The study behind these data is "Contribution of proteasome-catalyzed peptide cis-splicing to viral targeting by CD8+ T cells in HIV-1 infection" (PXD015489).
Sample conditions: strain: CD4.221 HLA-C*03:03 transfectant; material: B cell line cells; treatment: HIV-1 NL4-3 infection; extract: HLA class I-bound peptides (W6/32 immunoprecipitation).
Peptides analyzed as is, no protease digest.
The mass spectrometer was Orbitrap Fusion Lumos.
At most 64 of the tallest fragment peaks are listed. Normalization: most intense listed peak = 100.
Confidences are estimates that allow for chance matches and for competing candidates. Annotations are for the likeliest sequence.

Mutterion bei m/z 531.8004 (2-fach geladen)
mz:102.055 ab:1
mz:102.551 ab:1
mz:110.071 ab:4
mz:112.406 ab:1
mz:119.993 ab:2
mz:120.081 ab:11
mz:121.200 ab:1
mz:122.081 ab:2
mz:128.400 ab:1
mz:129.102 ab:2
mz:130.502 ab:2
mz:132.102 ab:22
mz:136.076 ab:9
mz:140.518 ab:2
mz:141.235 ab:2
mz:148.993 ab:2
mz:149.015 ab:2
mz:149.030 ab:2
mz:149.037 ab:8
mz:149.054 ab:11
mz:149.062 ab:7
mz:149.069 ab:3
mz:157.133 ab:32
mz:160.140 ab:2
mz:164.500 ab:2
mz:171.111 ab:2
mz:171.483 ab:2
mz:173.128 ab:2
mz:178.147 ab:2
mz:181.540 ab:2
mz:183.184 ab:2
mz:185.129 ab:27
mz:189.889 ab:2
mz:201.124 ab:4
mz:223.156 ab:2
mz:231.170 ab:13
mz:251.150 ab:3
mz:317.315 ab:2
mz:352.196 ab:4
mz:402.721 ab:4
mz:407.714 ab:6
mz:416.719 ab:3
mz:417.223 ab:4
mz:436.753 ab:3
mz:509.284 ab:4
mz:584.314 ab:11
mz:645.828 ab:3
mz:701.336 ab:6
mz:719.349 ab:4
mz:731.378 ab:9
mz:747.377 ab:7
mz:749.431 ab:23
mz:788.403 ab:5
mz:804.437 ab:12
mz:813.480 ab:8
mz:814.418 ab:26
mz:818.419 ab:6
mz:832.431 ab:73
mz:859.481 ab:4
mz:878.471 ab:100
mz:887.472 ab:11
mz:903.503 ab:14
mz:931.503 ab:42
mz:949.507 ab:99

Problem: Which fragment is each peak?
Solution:
  132.102 y1
  231.170 y2
  749.431 y6
  878.471 y7
  949.507 y8
  185.129 b2
  584.314 b5
  731.378 b6
  832.431 b7
  416.719 b7++
  931.503 b8
  814.418 b7-H2O
  407.714 b7-H2O++
  157.133 a2
  804.437 a7
  903.503 a8
  173.128 internal TV-CO
  201.124 internal TV
  102.055 immonium E
  120.081 immonium F

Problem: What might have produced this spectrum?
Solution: LAENRFTVL
Confidence: 99%